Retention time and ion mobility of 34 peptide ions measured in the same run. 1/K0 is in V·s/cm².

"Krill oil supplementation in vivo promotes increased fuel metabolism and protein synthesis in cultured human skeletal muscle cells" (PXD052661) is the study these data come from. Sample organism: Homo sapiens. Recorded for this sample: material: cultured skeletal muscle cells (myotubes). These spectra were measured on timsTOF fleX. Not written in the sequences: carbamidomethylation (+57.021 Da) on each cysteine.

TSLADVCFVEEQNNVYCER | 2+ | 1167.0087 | 33.6 min | 1.116
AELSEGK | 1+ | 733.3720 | 2.5 min | 1.125
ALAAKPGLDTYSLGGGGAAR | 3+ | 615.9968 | 22.1 min | 0.867
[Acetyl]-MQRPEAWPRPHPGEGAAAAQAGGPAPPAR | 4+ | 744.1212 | 21.2 min | 0.937
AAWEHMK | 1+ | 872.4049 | 8.8 min | 1.235
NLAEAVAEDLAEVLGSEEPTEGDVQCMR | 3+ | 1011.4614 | 62.0 min | 0.966
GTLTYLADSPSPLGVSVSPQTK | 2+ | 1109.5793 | 38.5 min | 1.125
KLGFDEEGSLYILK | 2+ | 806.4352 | 34.2 min | 0.967
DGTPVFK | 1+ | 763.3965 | 13.9 min | 1.150
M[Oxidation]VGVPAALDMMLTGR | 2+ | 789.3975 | 48.5 min | 0.931
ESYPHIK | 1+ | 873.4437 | 8.9 min | 1.240
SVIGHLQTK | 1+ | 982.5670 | 10.1 min | 1.272
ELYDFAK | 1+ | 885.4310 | 21.6 min | 1.250
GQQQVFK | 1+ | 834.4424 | 8.3 min | 1.214
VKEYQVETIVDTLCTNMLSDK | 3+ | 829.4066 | 45.8 min | 0.882
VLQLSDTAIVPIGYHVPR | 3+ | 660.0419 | 38.4 min | 0.884
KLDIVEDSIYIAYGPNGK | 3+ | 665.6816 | 36.1 min | 0.862
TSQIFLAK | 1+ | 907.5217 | 18.7 min | 1.270
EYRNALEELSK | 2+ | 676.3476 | 17.7 min | 0.895
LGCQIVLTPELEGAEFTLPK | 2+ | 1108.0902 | 49.7 min | 1.144
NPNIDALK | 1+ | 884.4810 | 15.4 min | 1.246
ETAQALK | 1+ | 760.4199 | 2.6 min | 1.138
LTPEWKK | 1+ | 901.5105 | 10.0 min | 1.255
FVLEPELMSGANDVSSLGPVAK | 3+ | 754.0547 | 46.6 min | 0.920
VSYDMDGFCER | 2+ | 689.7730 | 23.5 min | 0.891
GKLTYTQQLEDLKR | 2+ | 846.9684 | 18.3 min | 1.025
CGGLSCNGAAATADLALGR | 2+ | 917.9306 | 27.8 min | 1.015
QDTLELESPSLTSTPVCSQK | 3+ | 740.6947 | 40.4 min | 0.865
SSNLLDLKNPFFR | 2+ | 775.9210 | 40.3 min | 0.966
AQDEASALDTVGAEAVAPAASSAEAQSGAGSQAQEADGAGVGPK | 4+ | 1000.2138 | 32.4 min | 1.115
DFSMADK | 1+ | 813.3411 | 13.8 min | 1.184
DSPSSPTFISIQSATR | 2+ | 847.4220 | 31.2 min | 0.951
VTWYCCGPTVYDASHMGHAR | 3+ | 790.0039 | 24.5 min | 0.889
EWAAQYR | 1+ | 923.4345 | 13.3 min | 1.263